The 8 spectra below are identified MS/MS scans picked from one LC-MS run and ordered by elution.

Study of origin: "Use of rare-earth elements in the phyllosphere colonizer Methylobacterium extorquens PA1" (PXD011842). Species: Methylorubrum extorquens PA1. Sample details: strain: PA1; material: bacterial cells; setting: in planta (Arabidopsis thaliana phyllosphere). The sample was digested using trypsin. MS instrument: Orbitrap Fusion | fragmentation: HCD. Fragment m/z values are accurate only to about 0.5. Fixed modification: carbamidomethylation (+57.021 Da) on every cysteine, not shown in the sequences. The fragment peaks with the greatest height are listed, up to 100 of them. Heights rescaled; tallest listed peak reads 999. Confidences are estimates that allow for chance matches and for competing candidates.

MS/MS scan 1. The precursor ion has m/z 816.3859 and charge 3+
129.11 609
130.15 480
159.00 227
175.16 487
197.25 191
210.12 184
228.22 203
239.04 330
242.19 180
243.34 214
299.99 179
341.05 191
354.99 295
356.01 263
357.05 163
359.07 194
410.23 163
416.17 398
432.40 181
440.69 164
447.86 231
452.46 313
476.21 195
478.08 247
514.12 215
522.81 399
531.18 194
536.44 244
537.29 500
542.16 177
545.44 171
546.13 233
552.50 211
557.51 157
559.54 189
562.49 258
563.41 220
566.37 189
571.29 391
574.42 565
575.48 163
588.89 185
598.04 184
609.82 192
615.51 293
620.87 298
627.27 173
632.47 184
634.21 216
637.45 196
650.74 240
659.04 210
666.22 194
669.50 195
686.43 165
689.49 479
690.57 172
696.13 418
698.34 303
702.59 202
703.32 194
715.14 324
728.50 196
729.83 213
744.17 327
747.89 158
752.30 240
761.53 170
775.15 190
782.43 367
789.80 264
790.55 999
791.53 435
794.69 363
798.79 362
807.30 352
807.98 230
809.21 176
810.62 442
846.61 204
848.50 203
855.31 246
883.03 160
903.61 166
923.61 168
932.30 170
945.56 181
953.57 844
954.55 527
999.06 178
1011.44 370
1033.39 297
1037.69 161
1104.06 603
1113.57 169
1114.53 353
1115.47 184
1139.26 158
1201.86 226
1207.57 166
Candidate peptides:
1) KSFIQQNGWSASCYTDSAGALR - 99%
Modifications: only the fixed ones; Molecular formula: C105H159N31O35S; Calculated mass: 2446.1336 Da; Precursor error: +0.9 ppm; Cleavages seen: 12 of 21; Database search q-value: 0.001; Neutral mass: 2446.136 Da; Order taken from the database: K1-I4, Q5-N7, A11-S12, S17-A18, G19-L21
Fragment annotation:
* 175.16 = y1
* 239.04 = b4²⁺
* 416.17 = y4
* 452.46 = b8²⁺
* 545.44 = b9²⁺
* 574.42 = y6
* 575.48 = y6+i
* 588.89 = b10²⁺
* 615.51 = b11-H2O²⁺
* 659.04 = b12-H2O²⁺
* 689.49 = y7
* 690.57 = y7+i
* 747.89 = b13²⁺
* 790.55 = y8
* 791.53 = y8+i
* 810.62 = p-H2O³⁺
* 846.61 = b7
* 903.61 = b8
* 953.57 = y9
* 954.55 = y9+i
* 1113.57 = y10

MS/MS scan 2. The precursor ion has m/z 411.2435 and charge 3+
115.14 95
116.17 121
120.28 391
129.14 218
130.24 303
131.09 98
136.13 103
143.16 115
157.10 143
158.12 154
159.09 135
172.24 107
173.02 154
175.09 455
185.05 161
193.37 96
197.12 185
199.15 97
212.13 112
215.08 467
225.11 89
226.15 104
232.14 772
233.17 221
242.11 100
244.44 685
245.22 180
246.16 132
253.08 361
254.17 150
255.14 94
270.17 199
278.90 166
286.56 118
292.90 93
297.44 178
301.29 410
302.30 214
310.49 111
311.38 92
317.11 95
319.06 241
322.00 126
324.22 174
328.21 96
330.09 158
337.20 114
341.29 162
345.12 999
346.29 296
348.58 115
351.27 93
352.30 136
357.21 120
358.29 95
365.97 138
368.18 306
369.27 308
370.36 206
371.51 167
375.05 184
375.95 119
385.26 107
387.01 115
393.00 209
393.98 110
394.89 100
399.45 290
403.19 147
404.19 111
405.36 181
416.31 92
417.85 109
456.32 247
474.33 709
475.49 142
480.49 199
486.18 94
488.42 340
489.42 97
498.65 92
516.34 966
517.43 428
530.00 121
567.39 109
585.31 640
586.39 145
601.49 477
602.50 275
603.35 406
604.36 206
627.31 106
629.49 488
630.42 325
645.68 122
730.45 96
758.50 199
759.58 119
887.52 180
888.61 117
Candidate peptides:
1) LRVFLEELGR - 99%
Modifications: none; Molecular formula: C56H94N16O15; Calculated mass: 1230.7085 Da; Precursor error: +0.2 ppm; Cleavages seen: 8 of 9; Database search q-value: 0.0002; Neutral mass: 1230.709 Da; Order taken from the database: L1-R2
Fragment annotation:
* 120.28 = immonium F
* 157.10 = y1-H2O
* 158.12 = y1-NH3
* 175.09 = y1
* 232.14 = y2
* 270.17 = b2
* 328.21 = y3-NH3
* 341.29 = a3
* 345.12 = y3
* 351.27 = b3-H2O
* 369.27 = b3
* 474.33 = y4
* 475.49 = y4+i
* 516.34 = b4
* 517.43 = b4+i
* 603.35 = y5
* 604.36 = y5+i
* 629.49 = b5
* 758.50 = b6
* 759.58 = b6+i
* 887.52 = b7
* 888.61 = b7+i

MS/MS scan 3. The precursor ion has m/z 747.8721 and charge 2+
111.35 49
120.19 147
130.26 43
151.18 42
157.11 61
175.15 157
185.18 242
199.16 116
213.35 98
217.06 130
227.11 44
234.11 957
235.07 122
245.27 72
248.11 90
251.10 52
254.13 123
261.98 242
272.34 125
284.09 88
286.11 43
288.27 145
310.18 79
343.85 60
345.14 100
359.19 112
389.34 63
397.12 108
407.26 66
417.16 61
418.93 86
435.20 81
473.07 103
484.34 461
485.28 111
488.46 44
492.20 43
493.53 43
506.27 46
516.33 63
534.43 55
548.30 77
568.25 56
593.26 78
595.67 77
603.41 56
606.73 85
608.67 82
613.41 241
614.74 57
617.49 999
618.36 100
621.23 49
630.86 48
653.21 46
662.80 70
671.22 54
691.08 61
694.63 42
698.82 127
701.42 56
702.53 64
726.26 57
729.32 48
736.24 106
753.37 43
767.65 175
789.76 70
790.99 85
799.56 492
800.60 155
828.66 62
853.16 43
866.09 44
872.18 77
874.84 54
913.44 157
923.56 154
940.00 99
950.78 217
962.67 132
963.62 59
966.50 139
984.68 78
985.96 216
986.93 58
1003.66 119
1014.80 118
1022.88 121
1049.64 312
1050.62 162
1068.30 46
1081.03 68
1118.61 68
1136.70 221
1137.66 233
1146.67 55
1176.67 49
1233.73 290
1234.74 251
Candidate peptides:
1) NFPSSYWEPVIR - 99%
Modifications: none; Molecular formula: C71H99N17O19; Calculated mass: 1493.7303 Da; Precursor error: -0.4 ppm; Cleavages seen: 10 of 11; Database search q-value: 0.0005; Neutral mass: 1493.730 Da; Order taken from the database: P9-V10
Fragment annotation:
* 120.19 = immonium F
* 157.11 = y1-H2O
* 175.15 = y1
* 234.11 = a2
* 245.27 = b2-NH3
* 288.27 = y2
* 359.19 = b3
* 484.34 = y4
* 485.28 = y4+i
* 516.33 = b5-NH3
* 613.41 = y5
* 617.49 = y10²⁺
* 691.08 = y11²⁺
* 799.56 = y6
* 800.60 = y6+i
* 962.67 = y7
* 963.62 = y7+i
* 1049.64 = y8
* 1050.62 = y8+i
* 1118.61 = y9-H2O
* 1136.70 = y9
* 1233.73 = y10
* 1234.74 = y10+i

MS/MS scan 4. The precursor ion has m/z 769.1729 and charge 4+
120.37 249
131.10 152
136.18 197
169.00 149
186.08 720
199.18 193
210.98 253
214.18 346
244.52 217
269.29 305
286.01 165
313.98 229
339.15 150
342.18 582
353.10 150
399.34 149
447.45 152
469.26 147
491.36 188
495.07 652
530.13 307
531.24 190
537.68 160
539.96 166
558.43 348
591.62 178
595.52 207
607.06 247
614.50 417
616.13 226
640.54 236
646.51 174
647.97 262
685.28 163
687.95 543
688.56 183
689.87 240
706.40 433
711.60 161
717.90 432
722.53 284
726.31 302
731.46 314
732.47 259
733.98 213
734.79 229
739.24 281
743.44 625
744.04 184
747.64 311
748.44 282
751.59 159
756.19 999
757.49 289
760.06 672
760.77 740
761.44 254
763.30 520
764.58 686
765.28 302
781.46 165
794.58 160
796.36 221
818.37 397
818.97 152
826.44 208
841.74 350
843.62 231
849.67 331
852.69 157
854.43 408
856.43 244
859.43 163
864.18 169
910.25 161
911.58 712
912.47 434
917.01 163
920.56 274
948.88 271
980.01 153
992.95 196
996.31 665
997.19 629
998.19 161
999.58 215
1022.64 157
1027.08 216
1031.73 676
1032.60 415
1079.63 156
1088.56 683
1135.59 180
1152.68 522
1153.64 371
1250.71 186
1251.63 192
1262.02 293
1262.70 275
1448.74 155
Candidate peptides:
1) NVQPLFAELAGGGLAVAHNGNLTNALSIRR - 90%
Modifications: none; Molecular formula: C134H221N43O40; Calculated mass: 3072.6581 Da; Precursor error: +1.4 ppm; Cleavages seen: 9 of 29; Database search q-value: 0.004; Neutral mass: 3072.662 Da; Order taken from the database: N1-V2, P4-L5, F6-A7, G11-L14, V16-R30
Fragment annotation:
* 186.08 = a2
* 214.18 = b2
* 342.18 = b3
* 818.37 = y15²⁺
* 841.74 = y25³⁺
* 854.43 = y16²⁺
* 911.58 = y27³⁺
* 996.31 = y20²⁺
* 1031.73 = y21²⁺
* 1088.56 = y22²⁺
* 1152.68 = y23²⁺
* 1262.02 = y25²⁺
* 1448.74 = y13-NH3

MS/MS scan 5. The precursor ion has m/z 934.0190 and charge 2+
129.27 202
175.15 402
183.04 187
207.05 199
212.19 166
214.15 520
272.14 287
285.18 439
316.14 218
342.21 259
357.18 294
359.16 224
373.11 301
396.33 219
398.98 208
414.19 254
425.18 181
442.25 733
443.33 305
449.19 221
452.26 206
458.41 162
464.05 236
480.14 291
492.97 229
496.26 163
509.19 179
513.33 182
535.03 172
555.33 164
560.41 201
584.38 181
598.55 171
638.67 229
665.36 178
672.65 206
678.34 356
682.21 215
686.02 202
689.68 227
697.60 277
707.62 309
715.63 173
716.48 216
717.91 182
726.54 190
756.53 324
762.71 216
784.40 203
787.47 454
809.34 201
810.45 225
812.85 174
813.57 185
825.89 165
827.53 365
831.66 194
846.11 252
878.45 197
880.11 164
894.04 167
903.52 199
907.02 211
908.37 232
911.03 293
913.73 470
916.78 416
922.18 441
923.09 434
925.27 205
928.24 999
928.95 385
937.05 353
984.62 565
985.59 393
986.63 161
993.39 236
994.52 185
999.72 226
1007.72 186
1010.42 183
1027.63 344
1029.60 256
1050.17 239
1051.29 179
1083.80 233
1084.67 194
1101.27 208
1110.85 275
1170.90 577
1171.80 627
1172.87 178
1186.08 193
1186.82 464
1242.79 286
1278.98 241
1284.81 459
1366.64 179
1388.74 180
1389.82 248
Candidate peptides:
1) GPGSDVALSVATSGLLPVAR - 99%
Modifications: none; Molecular formula: C81H139N23O27; Calculated mass: 1866.0211 Da; Precursor error: +1.3 ppm; Cleavages seen: 11 of 19; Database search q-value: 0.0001; Neutral mass: 1866.023 Da; Order taken from the database: G1-G3, S4-D5, T12-L15, P17-A19
Fragment annotation:
* 175.15 = y1
* 212.19 = b3
* 396.33 = b5-H2O
* 414.19 = b5
* 442.25 = y4
* 443.33 = y4+i
* 492.97 = y10²⁺
* 513.33 = b6
* 555.33 = y5
* 584.38 = b7
* 678.34 = y14²⁺
* 707.62 = y7-H2O
* 784.40 = b9
* 913.73 = y9
* 925.27 = p-H2O²⁺
* 984.62 = y10
* 985.59 = y10+i
* 1083.80 = y11
* 1084.67 = y11+i
* 1170.90 = y12

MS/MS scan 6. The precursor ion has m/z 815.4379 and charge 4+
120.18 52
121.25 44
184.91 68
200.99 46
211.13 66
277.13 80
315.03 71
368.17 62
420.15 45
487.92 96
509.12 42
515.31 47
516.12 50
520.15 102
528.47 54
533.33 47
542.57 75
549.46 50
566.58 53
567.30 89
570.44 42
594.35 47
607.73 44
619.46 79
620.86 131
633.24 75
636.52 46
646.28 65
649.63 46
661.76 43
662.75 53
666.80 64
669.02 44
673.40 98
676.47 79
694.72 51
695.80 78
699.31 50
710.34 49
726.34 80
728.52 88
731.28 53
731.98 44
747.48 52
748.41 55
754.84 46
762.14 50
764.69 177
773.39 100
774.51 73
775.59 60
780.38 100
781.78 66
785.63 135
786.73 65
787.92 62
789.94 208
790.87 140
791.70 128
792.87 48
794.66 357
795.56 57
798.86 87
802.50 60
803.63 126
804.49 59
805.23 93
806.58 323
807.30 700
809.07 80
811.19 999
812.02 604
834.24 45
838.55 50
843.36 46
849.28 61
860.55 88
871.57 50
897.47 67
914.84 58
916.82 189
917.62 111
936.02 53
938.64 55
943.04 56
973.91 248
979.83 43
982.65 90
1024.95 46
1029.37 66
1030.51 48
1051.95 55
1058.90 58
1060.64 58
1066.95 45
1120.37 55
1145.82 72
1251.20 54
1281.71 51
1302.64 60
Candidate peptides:
1) FEIATAVAGAVLGINPFDQPDVEASKIETKK - 90%
Modifications: none; Molecular formula: C147H236N36O47; Calculated mass: 3257.7184 Da; Precursor error: +1.3 ppm; Cleavages seen: 7 of 30; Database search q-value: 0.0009; Neutral mass: 3257.722 Da; Order taken from the database: F1-E2, I3-A6, V7-A8, A10-I14, P16-D21, V22-K31
Fragment annotation:
* 277.13 = b2
* 567.30 = y10²⁺
* 633.24 = b6
* 728.52 = y6-H2O
* 794.66 = y14²⁺ or y22-H2O³⁺
* 803.63 = b8
* 804.49 = b8+i
* 811.19 = p-H2O⁴⁺
* 860.55 = b9
* 916.82 = y16²⁺
* 973.91 = y17²⁺

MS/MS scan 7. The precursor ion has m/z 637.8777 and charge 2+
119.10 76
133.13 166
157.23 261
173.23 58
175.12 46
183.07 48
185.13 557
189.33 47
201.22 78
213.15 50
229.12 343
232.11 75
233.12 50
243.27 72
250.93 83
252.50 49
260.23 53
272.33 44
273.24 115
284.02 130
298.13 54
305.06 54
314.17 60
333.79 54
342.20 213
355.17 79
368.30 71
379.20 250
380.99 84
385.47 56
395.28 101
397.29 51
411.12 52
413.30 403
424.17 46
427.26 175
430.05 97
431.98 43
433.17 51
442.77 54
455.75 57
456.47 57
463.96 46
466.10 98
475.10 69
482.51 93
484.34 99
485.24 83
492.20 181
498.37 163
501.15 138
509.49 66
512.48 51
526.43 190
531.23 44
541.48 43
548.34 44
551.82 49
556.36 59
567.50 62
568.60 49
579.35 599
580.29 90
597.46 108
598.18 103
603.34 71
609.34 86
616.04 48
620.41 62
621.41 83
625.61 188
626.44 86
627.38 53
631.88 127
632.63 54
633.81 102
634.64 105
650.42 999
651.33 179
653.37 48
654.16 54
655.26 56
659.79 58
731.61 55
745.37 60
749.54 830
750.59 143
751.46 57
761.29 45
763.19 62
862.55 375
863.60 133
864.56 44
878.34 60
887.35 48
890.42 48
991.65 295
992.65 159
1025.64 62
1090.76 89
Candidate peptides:
1) ALVELVASLFGR - 99%
Modifications: none; Molecular formula: C59H99N15O16; Calculated mass: 1273.7394 Da; Precursor error: +1.1 ppm; Cleavages seen: 10 of 11; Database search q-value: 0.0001; Neutral mass: 1273.741 Da; Order taken from the database: A1-L2
Fragment annotation:
* 157.23 = a2 or y1-H2O
* 175.12 = y1
* 185.13 = b2
* 232.11 = y2
* 284.02 = b3
* 379.20 = y3
* 395.28 = b4-H2O
* 413.30 = b4
* 492.20 = y4
* 498.37 = a5
* 526.43 = b5
* 579.35 = y5
* 580.29 = y5+i
* 597.46 = a6
* 625.61 = b6
* 626.44 = b6+i
* 650.42 = y6
* 651.33 = y6+i
* 749.54 = y7
* 750.59 = y7+i
* 862.55 = y8
* 863.60 = y8+i
* 991.65 = y9
* 992.65 = y9+i
* 1025.64 = b10-H2O
* 1090.76 = y10

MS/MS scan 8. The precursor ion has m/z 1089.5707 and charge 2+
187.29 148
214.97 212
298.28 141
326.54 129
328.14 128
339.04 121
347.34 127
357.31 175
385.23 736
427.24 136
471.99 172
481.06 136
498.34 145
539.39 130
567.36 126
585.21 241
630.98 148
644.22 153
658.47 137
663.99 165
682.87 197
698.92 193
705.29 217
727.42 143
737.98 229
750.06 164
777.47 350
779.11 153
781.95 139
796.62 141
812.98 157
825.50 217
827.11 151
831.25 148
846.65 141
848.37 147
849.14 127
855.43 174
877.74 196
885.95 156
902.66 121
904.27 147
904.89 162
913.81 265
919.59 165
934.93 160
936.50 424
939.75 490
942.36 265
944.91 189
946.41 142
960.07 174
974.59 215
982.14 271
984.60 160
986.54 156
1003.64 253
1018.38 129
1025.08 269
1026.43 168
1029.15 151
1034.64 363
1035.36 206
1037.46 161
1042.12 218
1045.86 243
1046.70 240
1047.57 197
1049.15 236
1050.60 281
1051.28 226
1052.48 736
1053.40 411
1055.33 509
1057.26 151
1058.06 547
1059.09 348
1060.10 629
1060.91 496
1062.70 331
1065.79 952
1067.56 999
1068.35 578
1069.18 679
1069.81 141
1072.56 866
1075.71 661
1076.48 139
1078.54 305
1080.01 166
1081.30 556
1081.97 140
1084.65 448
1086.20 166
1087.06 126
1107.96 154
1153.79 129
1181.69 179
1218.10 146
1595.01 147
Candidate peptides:
1) DVIGLSPDSIDFAGMSLIVTK - 90%
Modifications: none; Molecular formula: C97H160N22O32S; Calculated mass: 2177.1290 Da; Precursor error: -1.0 ppm; Cleavages seen: 9 of 20; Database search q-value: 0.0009; Neutral mass: 2177.127 Da; Order taken from the database: D1-V2, P7-I10, D11-F12, G14-I18, V19-K21
Fragment annotation:
* 214.97 = b2
* 328.14 = b3
* 347.34 = y3
* 357.31 = a4
* 385.23 = b4
* 498.34 = b5
* 567.36 = b6-H2O
* 585.21 = b6
* 848.37 = y8
* 919.59 = y9
* 1181.69 = y11